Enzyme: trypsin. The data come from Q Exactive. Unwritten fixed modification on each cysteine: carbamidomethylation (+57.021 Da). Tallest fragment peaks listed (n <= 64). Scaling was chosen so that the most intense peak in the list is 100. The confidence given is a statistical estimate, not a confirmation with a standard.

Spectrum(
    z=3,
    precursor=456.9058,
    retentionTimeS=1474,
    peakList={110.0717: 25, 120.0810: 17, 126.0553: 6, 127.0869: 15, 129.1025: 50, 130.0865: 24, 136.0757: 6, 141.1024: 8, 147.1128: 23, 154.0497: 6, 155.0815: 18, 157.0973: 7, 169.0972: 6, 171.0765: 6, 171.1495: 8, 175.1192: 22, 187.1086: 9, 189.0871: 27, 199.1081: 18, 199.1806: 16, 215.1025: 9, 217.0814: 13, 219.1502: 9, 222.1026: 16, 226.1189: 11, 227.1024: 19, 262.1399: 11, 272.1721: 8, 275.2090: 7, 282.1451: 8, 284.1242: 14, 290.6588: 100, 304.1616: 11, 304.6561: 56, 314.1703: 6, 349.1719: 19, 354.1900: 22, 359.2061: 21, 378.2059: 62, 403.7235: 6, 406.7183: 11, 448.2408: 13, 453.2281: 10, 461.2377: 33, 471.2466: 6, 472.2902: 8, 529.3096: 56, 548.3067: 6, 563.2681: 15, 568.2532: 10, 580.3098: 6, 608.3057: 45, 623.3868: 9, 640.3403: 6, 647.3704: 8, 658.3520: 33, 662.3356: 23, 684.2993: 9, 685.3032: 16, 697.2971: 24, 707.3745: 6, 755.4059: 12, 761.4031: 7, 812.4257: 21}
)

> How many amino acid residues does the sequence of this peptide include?
Residues: 11.

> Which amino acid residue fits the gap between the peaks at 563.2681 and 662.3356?
Gap: 99.0675 | Match: valine (V) | Residue mass: 99.0684

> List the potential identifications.
1. RQWHVVDVSDK (prob. 99%)

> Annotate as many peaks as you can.
y1 (147.11); y2 (262.14); y3 (349.17); y4 (448.24); y5 (563.27); y6 (662.34); y7 (761.40); b3 (471.25); b4 (608.31); b4(2+) (304.66); b5 (707.37); b5(2+) (354.19); b6(2+) (403.72); b7(2+) (461.24); y1-18 (129.10); y1-17 (130.09); a4 (580.31); int(VVD) (314.17); imm H (110.07)

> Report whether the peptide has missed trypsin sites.
1; cleavage was missed after R1.

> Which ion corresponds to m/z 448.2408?
The m/z 448.2408 peak is y4, meaning the last 4 residues (VSDK), charge 1+.

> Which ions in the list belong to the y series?
y1, y2, y3, y4, y5, y6 and y7.

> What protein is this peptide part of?
Large ribosomal subunit protein uL13 (rplM, Q1DAU5), residues 18 to 28.